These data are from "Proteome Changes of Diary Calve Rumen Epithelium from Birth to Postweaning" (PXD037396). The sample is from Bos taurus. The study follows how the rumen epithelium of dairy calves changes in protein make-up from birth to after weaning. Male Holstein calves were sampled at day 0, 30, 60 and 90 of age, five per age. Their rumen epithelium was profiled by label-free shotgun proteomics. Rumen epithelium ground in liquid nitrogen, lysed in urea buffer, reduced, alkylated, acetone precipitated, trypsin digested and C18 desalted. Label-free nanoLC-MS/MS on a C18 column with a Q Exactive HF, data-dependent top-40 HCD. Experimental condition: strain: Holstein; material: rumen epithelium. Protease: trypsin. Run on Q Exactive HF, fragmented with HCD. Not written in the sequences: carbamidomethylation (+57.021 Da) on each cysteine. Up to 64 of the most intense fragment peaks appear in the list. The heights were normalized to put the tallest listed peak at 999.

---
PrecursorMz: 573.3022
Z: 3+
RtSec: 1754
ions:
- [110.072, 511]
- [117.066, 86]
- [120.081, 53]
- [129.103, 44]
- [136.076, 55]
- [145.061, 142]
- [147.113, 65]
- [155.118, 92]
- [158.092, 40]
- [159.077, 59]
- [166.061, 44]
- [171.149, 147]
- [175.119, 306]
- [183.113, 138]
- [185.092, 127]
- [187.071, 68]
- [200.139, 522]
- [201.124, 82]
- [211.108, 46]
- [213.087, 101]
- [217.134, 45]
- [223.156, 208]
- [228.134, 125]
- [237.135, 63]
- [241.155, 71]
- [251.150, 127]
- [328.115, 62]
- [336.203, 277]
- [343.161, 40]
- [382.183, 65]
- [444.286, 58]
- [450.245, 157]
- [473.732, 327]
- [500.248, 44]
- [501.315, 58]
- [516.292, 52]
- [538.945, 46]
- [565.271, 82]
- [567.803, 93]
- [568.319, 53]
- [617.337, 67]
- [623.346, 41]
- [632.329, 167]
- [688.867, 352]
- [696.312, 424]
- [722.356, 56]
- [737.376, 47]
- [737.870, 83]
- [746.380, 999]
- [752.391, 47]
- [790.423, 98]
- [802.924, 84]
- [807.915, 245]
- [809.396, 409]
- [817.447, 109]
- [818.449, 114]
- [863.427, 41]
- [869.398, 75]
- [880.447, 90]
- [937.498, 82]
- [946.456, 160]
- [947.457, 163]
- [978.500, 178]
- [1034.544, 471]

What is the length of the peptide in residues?
Residue count: 14.

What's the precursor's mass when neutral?
Using (m/z − 1.00728) × 3, the mass is 1716.885 Da.

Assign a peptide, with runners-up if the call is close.
NLNIERPTYTNLNR
Match confidence: very high

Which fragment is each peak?
y1 = 175.119, y4 = 516.292, y5 = 617.337, y8 = 978.500, y9^2+ = 567.803, y10^2+ = 632.329, y11^2+ = 688.867, b2 = 228.134, y1-NH3 = 158.092, y12-NH3^2+ = 737.376, b2-NH3 = 211.108, a2 = 200.139, Y immonium = 136.076
Apparently also in the isolation window: SGEGSQHPFGTMNIVR (3+, m/z 572.94): b2 = 145.061, y4 = 501.315, y7 = 790.423, y8 = 937.498, y9 = 1034.544